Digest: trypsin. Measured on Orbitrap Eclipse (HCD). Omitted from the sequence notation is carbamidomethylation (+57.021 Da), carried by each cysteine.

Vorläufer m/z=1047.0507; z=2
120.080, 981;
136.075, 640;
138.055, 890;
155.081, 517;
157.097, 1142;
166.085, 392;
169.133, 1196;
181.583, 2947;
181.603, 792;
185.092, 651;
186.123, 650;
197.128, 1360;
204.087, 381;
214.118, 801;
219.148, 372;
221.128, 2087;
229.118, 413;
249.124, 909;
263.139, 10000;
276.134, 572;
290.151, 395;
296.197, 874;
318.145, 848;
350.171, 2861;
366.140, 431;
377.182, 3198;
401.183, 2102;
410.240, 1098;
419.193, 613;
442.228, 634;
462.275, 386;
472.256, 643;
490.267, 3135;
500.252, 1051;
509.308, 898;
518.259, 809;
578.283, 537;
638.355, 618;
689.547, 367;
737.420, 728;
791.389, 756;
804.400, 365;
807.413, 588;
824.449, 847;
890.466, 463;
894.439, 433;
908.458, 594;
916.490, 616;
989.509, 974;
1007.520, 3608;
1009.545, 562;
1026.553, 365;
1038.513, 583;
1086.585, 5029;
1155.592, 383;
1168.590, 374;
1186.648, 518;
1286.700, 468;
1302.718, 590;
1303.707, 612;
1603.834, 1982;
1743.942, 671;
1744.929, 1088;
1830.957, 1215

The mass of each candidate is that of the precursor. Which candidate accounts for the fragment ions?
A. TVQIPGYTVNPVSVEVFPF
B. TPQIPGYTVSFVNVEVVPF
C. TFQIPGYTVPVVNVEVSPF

It is C, TFQIPGYTVPVVNVEVSPF.

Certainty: 0.99
Labelled peaks:
120.080: imm. F
136.075: imm. Y
155.081: PG internal
157.097: SP-CO internal
166.085: y1
169.133: VP-CO internal
185.092: SP internal
186.123: VN-CO internal
197.128: VP internal
214.118: VN internal
221.128: a2
229.118: VE internal
249.124: b2
263.139: y2
276.134: FQ internal
296.197: VPV internal
318.145: PGY internal
350.171: y3
377.182: b3
410.240: PVVN internal
419.193: PGYT internal
442.228: VNVE internal
462.275: a4
472.256: b4-H2O
490.267: b4
509.308: PVVNV internal
518.259: PGYTV internal
578.283: y5
638.355: PVVNVE internal
791.389: y7
807.413: b7
890.466: y8
908.458: b8
989.509: b9-H2O
1007.520: b9
1086.585: y10
1286.700: y12
1302.718: b12
1603.834: y15
1743.942: b16
1830.957: b17